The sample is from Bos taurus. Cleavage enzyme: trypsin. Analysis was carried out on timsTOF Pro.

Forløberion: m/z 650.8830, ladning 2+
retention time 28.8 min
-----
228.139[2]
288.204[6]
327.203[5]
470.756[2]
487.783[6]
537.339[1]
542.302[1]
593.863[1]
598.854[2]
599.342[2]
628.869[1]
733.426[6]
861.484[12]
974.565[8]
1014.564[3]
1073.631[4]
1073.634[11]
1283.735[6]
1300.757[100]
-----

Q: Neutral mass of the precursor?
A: The value is 1299.751 Da, the product of (m/z − 1.00728) and 2.

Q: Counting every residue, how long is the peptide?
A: The peptide has 11 residues.

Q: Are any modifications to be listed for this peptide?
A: Modifications to report: none.

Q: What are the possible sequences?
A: NIVLQTTKDLR, 99%

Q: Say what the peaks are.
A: 228.139 b2, 288.204 y2, 327.203 b3, 487.783 y8++, 593.863 y10++, 733.426 y6, 861.484 y7, 974.565 y8, 1073.631 y9, 1300.757 precursor